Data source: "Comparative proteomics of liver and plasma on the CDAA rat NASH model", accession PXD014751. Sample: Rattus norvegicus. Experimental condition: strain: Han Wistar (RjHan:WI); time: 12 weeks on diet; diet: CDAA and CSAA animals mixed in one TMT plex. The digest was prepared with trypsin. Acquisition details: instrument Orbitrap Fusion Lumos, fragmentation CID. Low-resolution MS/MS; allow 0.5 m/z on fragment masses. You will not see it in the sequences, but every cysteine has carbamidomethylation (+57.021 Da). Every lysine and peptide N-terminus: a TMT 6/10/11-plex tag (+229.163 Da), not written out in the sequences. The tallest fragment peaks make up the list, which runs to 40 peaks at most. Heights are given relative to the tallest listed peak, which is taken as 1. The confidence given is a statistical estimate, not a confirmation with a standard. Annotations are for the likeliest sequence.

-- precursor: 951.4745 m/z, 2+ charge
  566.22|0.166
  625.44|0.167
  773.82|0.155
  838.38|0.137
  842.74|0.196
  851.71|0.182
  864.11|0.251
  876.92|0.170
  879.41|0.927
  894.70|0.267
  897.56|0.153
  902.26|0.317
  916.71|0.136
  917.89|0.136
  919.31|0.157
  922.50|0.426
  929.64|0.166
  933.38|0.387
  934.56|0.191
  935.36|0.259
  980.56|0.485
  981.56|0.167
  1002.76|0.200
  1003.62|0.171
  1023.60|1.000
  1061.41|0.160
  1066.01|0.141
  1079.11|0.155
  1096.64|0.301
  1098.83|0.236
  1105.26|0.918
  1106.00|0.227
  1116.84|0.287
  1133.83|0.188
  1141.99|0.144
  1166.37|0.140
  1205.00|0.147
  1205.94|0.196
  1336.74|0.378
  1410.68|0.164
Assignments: 566.22 (y5+), 879.41 (y8+), 980.56 (y9+), 1410.68 (y12+), 922.50 (b5+), 1023.60 (b6+), 1336.74 (b9+), 981.56 (y9+ 13C)
Candidate peptides:
#1 VYPFWTPDTPLSSY (confidence 65%)
Neutral mass: 1900.934 Da